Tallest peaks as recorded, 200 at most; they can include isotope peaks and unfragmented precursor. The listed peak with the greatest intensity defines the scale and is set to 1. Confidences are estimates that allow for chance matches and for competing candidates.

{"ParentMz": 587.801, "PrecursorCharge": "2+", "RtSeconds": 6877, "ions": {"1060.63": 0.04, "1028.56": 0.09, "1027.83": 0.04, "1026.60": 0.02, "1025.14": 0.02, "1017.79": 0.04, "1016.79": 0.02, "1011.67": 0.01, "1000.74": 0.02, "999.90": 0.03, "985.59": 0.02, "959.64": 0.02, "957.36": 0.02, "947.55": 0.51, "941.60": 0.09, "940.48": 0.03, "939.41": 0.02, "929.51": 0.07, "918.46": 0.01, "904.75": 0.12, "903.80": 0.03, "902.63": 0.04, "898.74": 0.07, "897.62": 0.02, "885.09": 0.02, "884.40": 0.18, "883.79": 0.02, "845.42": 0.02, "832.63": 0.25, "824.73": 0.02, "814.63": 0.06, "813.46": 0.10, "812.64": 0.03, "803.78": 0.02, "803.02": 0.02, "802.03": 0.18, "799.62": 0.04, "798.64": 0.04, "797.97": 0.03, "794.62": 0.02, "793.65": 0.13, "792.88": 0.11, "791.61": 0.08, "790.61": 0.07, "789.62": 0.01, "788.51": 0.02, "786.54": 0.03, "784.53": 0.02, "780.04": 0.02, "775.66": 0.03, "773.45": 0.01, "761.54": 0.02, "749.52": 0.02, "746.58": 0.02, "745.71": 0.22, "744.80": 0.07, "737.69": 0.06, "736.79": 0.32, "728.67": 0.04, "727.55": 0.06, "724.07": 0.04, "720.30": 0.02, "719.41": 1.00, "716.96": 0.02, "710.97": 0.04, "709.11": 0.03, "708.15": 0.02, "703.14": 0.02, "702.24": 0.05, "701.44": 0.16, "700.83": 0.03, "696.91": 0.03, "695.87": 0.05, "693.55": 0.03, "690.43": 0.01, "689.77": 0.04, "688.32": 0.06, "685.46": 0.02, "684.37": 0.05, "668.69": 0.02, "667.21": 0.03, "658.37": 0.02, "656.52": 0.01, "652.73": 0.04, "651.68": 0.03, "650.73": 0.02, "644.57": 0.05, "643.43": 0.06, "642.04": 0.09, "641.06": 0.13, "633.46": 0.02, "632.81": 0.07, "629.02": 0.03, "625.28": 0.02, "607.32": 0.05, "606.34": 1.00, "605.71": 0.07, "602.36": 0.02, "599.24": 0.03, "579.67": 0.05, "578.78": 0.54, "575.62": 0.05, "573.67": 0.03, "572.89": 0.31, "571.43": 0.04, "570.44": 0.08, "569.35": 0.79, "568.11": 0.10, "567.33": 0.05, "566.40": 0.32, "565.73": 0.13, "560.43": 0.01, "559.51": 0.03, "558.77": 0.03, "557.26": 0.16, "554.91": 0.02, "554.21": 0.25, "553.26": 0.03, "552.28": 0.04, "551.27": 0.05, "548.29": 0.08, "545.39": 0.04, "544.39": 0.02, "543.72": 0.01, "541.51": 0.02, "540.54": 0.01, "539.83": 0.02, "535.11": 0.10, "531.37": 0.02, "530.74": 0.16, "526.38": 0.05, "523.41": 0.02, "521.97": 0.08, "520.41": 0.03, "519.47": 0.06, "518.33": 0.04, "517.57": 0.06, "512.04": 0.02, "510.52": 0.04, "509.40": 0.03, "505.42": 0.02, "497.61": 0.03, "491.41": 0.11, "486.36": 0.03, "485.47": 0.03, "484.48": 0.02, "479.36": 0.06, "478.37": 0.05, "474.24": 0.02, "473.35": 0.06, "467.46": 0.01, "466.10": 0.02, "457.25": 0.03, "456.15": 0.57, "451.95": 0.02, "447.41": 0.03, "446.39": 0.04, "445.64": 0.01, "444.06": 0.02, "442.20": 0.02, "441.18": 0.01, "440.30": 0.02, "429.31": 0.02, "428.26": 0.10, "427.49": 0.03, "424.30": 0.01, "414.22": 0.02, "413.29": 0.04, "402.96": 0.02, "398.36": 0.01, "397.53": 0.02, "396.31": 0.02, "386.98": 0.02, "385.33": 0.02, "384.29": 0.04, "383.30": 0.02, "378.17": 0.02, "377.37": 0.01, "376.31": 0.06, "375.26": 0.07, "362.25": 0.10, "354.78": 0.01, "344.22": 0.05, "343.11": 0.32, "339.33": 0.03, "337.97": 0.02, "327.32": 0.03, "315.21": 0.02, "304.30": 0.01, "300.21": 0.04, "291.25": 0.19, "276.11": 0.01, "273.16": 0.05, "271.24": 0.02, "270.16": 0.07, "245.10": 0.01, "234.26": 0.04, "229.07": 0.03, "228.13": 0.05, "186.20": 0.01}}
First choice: [Carbamyl]-AIDLIDEAGSK [75%]; or [Carbamyl]-AIDLLDEAGSK [10%]
Leucine and isoleucine cannot be told apart here.
Peak identities, assuming the first: y6 (606.34), y7 (719.41), b5 (569.35), b4 (456.15), p-H2O^2+ (578.78), y9 (947.55), b3 (343.11), y8 (832.63), y3 (291.25), b8 (884.40), y7-H2O (701.44), y10^2+ (530.74), y5 (491.41), y4 (362.25), b7 (813.46), a4 (428.26), b10 (1028.56), b9 (941.60), y10-H2O^2+ (521.97), b5 isotope (570.44), b2 (228.13), b6 (684.37), y6 isotope (607.32), y2 (234.26), y10 (1060.63), b4 isotope (457.25), y7 isotope (720.30), b6 isotope (685.46)

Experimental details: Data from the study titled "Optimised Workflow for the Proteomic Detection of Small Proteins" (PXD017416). The sample material stems from Bacillus subtilis subsp. subtilis str. 168. Sample details: strain: 168 trp+; material: cells; extract: Lys-C digest; method: LTQ Orbitrap Elite, CID. Fragmentation by CID. Fragments were measured at unit resolution, so match them within 0.5 m/z.